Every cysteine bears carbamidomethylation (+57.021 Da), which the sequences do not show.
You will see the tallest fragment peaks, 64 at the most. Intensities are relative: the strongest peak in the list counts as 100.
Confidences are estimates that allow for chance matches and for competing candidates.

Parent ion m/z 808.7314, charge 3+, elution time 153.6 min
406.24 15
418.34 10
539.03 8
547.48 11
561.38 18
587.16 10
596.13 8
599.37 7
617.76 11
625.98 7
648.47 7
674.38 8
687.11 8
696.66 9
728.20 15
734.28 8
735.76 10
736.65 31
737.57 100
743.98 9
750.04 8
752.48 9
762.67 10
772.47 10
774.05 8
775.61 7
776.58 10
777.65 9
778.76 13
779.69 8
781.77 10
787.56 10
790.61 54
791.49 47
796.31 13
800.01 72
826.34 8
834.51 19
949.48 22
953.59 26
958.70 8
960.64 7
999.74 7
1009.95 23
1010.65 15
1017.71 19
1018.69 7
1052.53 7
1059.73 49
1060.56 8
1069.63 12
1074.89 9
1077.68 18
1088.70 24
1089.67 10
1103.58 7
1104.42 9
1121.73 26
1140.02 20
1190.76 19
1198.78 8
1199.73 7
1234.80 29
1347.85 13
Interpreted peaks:
406.24	y3 +VCK
648.47	y5 +EI
834.51	y7 +GE
949.48	y8 +D
1077.68	y9 +Q
1190.76	y10 +I
596.13	y10(2+)
734.28	y12(2+) +YI
999.74	y16(2+)
958.70	b8
1121.73	b9 +Y
1234.80	b10 +I
1347.85	b11 +I
674.38	b11(2+)
796.31	b13(2+) +QD
953.59	b16(2+) +GEE
1059.73	b18(2+) +IV
1140.02	b19(2+) +C
Proposed peptide: ISILCQENYIIQDGEEIVCK (0.99)
Monoisotopic mass: 2423.1712 Da; Mass error: +0.5 ppm; Intensity explained: 30%; Bonds covered: 12 of 19; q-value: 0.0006; Observed mass: 2423.172 Da

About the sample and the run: The sample was prepared from Sus scrofa domesticus. Sample conditions: material: decellularized breast fatty tissue extracellular matrix. The digesting enzyme was trypsin. The instrument used was LTQ Orbitrap Elite. Fragment tolerance: 0.5 m/z.